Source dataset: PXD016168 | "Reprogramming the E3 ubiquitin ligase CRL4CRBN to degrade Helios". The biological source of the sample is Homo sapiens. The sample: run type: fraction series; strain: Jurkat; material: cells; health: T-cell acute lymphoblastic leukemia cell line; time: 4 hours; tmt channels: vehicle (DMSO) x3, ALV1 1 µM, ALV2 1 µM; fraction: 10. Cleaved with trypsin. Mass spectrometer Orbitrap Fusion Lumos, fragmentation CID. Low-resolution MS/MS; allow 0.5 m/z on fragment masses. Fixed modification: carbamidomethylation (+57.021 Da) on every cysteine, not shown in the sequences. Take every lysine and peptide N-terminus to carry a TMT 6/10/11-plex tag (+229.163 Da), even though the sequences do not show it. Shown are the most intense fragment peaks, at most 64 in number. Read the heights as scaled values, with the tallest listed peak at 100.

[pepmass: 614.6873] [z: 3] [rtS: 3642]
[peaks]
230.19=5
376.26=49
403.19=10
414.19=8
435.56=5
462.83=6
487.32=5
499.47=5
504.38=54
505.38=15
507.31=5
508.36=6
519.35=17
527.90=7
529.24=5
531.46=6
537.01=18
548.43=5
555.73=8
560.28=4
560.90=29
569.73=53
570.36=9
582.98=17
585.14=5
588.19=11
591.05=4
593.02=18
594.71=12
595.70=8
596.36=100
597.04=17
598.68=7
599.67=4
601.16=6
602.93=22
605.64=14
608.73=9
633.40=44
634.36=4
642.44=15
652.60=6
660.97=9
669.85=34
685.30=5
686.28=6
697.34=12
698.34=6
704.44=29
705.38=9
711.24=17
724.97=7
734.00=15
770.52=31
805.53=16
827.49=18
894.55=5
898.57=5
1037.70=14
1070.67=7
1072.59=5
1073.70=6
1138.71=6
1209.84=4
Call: NQGLQGPLTAEQK [0.99]
Mods: only the fixed ones | Calculated mass: 1841.0413 Da | Share of listed intensity explained: 73% | Bonds covered: 10 of 12 | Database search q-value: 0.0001 | From protein: Pre-mRNA-splicing factor CWC25 homolog (CWC25, Q9NXE8) | Organism: Homo sapiens | Precursor neutral mass: 1841.040 Da
Marked peaks: 376.26 -> y1; 403.19 -> y5 2+; 414.19 -> b6 2+; 462.83 -> b7 2+; 487.32 -> y2-NH3; 499.47 -> y7-H2O 2+; 504.38 -> y2; 505.38 -> y2 M+1; 508.36 -> y7 2+; 519.35 -> b8 2+; 527.90 -> y8-H2O 2+; 529.24 -> b3; 537.01 -> y8 2+; 560.90 -> b9-H2O 2+; 569.73 -> b9 2+; 596.36 -> b10-H2O 2+; 601.16 -> y9 2+; 605.64 -> b10 2+; 608.73 -> precursor-H2O 3+; 633.40 -> y3; 634.36 -> y3 M+1; 642.44 -> b4; 660.97 -> b11-H2O 2+; 669.85 -> b11 2+; 704.44 -> y4; 705.38 -> y4 M+1; 724.97 -> b12-H2O 2+; 734.00 -> b12 2+; 770.52 -> b5; 805.53 -> y5; 827.49 -> b6; 1037.70 -> b8; 1072.59 -> y8; 1138.71 -> b9; 1209.84 -> b10